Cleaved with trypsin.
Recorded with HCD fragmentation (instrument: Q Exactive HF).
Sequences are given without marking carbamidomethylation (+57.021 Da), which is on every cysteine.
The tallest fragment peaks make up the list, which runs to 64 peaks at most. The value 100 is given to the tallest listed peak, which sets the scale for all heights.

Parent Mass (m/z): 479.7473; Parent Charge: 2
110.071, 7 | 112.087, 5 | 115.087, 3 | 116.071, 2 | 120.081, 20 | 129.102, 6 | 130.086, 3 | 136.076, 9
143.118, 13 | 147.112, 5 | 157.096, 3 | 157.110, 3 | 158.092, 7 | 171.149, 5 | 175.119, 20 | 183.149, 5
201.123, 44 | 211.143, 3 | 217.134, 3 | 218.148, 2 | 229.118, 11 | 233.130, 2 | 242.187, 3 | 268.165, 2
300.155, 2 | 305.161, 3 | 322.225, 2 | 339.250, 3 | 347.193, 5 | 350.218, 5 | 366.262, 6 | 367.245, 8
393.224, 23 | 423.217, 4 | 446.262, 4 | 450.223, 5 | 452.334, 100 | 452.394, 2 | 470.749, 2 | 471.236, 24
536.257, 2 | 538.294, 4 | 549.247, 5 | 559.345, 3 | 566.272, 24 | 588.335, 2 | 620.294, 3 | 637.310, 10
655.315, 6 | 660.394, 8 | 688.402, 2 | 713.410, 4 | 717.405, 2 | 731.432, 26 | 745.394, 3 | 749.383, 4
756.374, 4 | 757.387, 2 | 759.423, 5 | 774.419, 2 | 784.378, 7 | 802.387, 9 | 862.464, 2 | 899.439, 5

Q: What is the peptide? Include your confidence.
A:
1) RFFDAFR (prob. 0.99)

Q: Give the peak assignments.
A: 112.087 immonium R-17 | 120.081 immonium F | 157.110 y1-18 | 158.092 y1-17 | 175.119 y1 | 305.161 y2-17 | 393.224 y3 | 471.236 parent-17^2 | 549.247 b4-17 | 566.272 b4 | 637.310 b5 | 655.315 y5 | 784.378 b6 | 802.387 y6
Looks chimeric with: DIATIVAEK/2 at m/z 480.27, with 147.112 y1 | 229.118 b2 | 300.155 b3 | 347.193 y3 | 446.262 y4 | 559.345 y5 | 660.394 y6 | 731.432 y7